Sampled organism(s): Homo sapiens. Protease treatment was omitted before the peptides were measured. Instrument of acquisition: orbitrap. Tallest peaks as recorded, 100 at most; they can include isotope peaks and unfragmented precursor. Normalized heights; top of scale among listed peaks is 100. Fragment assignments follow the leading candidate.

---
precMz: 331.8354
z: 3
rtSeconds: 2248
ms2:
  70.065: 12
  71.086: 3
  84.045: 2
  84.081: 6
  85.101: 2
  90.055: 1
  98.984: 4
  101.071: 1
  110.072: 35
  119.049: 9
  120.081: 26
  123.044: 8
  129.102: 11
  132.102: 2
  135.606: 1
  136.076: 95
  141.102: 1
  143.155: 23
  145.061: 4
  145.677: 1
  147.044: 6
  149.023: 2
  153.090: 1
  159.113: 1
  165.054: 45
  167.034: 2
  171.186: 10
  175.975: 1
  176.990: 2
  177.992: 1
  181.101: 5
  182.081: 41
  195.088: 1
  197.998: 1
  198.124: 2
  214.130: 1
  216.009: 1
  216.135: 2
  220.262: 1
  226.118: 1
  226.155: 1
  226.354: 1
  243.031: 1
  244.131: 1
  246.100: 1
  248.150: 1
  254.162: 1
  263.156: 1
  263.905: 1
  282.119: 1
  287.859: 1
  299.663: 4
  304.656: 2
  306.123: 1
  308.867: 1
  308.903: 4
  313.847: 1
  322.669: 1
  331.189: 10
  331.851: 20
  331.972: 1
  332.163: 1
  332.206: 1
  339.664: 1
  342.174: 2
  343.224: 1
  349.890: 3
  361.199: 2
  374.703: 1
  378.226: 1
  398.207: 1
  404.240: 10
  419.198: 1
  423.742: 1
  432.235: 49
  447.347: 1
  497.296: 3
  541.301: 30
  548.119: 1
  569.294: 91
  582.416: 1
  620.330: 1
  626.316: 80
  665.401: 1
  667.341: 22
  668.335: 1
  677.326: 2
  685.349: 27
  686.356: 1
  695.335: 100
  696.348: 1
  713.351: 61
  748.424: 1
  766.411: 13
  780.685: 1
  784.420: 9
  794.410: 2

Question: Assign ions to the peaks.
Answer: b7-18 (695.335) | imm. Y (136.076) | b5 (569.294) | b6 (626.316) | b7 (713.351) | b4 (432.235) | y1 (182.081) | imm. H (110.072) | a5 (541.301) | a7 (685.349) | imm. F (120.081) | a4 (404.240) | b3(2+) (181.101) | int GS (145.061) | b8-18 (794.410) | b6-18(2+) (304.656) | b3 (361.199) | int GSV (244.131) | int HGS (282.119) | y8(2+) (419.198) | b2 (214.130) | int GSV-18 (226.118) | int HG (195.088) | a7 13C (686.356)

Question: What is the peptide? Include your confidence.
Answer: {"RGFAHGSVY": "99%"}

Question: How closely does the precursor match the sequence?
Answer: The calculated m/z equals 331.8349; accordingly, the error equals +1.6 ppm.

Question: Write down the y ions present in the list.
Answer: y1 and y8.

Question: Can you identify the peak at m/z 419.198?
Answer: At m/z 419.198 the ion is y8(2+), which denotes the last 8 residues (GFAHGSVY), charge 2+.

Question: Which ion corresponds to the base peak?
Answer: The ion observed at m/z 695.335 is b7-18. It represents the first 7 residues (RGFAHGS), charge 1+ after loss of water.